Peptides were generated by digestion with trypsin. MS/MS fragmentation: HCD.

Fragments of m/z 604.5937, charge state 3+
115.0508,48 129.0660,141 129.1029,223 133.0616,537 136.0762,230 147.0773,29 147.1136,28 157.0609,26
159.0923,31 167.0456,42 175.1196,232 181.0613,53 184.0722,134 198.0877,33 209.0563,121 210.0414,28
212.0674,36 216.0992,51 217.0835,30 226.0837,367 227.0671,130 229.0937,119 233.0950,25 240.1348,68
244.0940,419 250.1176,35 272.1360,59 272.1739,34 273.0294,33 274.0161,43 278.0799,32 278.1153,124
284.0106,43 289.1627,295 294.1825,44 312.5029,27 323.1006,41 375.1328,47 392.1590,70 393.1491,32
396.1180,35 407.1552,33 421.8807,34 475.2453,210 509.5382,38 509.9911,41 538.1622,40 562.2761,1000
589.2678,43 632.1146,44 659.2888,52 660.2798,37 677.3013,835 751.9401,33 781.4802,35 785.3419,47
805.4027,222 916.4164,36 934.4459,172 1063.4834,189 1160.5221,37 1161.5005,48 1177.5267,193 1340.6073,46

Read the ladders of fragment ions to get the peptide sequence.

The uncharged mass of the precursor at m/z 604.5937 (3+) is 1810.759 Da.

In the y series, reading runs from the C-terminus and begins at water plus a proton (19.018):
y1 175.1196: +156.1018 = R
y2 289.1627: +114.0431 = N
y3 475.2453: +186.0826 = W
y4 562.2761: +87.0308 = S
y5 677.3013: +115.0252 = D
y6 805.4027: +128.1014 = K
y7 934.4459: +129.0432 = E
y8 1063.4834: +129.0375 = E
y9 1177.5267: +114.0433 = N
y10 1340.6073: +163.0806 = Y
Last y -> MH+ (whole peptide): 471.16 = an unread stretch

The steps fix {471.16}YNEEKDSWNR, where a mass stands for residues that they leave open.

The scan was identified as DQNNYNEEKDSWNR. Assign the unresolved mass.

471.16 = DQNN (calculated 471.171)
Peptide mass: 1810.751 Da (calculated).

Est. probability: 0.99
Labelled peaks:
175.1196,y1+
289.1627,y2+
475.2453,y3+
562.2761,y4+
677.3013,y5+
805.4027,y6+
934.4459,y7+
1063.4834,y8+
1177.5267,y9+
589.2678,y9++
1340.6073,y10+
244.0940,b2+
272.1360,y2-NH3+
659.2888,y5-H2O+
660.2798,y5-NH3+
226.0837,b2-H2O+
227.0671,b2-NH3+
216.0992,a2+
229.0937,int. NN
250.1176,int. NY-CO
278.1153,int. NY
392.1590,int. NNY
407.1552,int. YNE
136.0762,imm. Y
159.0923,imm. W